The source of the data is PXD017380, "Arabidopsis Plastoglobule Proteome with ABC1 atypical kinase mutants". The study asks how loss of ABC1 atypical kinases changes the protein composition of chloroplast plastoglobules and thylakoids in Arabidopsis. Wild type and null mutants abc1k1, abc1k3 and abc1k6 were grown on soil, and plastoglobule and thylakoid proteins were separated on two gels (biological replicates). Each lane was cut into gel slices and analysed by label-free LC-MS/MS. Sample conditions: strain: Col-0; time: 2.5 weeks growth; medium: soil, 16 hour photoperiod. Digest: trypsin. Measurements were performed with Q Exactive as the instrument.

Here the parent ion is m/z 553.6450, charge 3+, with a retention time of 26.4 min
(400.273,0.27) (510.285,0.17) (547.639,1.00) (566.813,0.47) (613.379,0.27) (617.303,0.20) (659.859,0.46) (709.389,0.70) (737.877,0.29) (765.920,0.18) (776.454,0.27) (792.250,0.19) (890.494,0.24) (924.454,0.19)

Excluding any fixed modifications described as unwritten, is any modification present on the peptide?
No modification to report.

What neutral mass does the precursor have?
Neutral mass = 3 × (m/z − 1.00728) = 1657.913 Da.

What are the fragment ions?
mz,ion
400.273,y3+
547.639,precursor-H2O+++
566.813,y9++
613.379,y5+
659.859,y10++
709.389,y11++
765.920,y12++
776.454,y6+
890.494,y7+

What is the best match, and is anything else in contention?
QLVWNKNYNVKPR (confident)

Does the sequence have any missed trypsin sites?
1 altogether: after K6.

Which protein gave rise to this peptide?
Alpha-glucan water dikinase 1, chloroplastic (GWD1, Q9SAC6), residues 548 to 560 (not unique: other genes encoding it, 2).

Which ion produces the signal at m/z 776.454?
m/z 776.454 = y6+; the last 6 residues (YNVKPR), charge 1+.

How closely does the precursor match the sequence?
Error +4.8 ppm vs. calculated m/z 553.6424.